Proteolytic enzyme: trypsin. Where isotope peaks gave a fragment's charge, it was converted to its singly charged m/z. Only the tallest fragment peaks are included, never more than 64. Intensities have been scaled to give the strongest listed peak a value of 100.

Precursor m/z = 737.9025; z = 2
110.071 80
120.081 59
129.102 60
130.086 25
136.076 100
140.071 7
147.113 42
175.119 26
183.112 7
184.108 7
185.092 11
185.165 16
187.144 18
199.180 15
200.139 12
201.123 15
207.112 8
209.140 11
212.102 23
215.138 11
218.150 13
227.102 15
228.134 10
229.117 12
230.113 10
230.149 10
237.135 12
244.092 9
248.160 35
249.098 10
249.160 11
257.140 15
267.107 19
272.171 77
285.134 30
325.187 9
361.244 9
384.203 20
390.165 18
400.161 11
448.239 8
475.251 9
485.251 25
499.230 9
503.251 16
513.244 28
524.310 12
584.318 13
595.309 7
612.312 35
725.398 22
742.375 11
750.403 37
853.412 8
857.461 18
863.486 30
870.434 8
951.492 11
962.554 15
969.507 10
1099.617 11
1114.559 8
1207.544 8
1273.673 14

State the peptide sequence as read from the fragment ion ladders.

A precursor at m/z 737.9025 with charge 2+ means a neutral mass of 1473.790 Da.

Starting from water plus a proton (19.018), the y series reads from the C-terminus:
y1 147.113: +128.095 = K
y2 248.160: +101.047 = T
y3 361.244: +113.084 = L/I
y4 524.310: +163.066 = Y
y6 750.403: +226.093 = maybe E + P; order not shown
y7 863.486: +113.083 = L/I
y8 962.554: +99.068 = V
y9 1099.617: +137.063 = H
Beyond the last y ion, up to the whole peptide (MH+): 375.18 = an unassigned stretch

b series, N-terminal end first, starting from the mass of a proton (1.007):
b2 229.117: +228.110 = maybe D + L/I, or E + V, or M + P; order not shown
b4 513.244: +284.127 = maybe F + H; order not shown
b5 612.312: +99.068 = V
b6 725.398: +113.086 = L/I
b8 951.492: +226.094 = maybe E + P; order not shown
b9 1114.559: +163.067 = Y
Final b -> MH+ less water: 342.23 = an unassigned stretch

The complement of y 1099.617 lies 147.07 from b 229.117: F

Together the steps give <gap 228.110>FHVL<gap 226.094>YLTK, with each open stretch written as its mass. L = Leu or Ile.

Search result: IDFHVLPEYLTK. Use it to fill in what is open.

Gap 228.110 -> ID (228.111)
Gap 226.094 -> PE (226.095)
Whole peptide: calculated 1473.787 Da, measured 1473.790.

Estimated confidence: 0.99
Matched peaks: y1 at 147.113, y2 at 248.160, y3 at 361.244, y4 at 524.310, y6 at 750.403, y7 at 863.486, y8 at 962.554, y9 at 1099.617, b2 at 229.117, b4 at 513.244, b5 at 612.312, b6 at 725.398, b8 at 951.492, b9 at 1114.559, y1-18 at 129.102, y1-17 at 130.086, y2-18 at 230.149, a2 at 201.123, a4 at 485.251, a5 at 584.318, internal LT-28 at 187.144, internal HV-28 at 209.140, internal LT at 215.138, internal PE at 227.102, internal HV at 237.135, internal FH-28 at 257.140, internal FH at 285.134, internal FHV at 384.203, internal PEY at 390.165, internal DFH at 400.161, internal DFHV at 499.230, internal LPEY at 503.251, imm. H at 110.071, imm. F at 120.081, imm. Y at 136.076